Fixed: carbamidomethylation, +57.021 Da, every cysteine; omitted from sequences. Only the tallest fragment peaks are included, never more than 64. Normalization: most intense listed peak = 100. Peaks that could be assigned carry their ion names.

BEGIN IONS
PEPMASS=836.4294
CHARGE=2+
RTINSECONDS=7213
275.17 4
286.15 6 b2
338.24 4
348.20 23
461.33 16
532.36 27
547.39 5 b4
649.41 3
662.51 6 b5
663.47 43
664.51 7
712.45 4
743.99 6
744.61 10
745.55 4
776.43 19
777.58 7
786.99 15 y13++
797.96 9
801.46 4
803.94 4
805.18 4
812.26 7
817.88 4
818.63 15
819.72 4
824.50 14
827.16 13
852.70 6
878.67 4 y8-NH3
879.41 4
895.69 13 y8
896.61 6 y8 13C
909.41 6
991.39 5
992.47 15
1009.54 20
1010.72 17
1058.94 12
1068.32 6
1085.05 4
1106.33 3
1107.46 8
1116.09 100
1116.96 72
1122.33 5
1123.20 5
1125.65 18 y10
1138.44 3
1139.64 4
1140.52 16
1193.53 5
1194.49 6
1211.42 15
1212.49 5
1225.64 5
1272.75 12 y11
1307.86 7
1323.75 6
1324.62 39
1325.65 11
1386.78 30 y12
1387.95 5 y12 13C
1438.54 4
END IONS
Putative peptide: VWNFDDLIMAINSK(+6) - uncertain, 55%

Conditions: The sample was sourced from Saccharomyces cerevisiae. Sample details: material: mother cells; treatment: alpha-factor synchronization; time: one cell cycle after G1 release; fraction: fraction 3. Peptides were produced with trypsin as the protease. The experiment used LTQ Orbitrap as its mass spectrometer. Expect fragment mass errors of up to 0.5 m/z.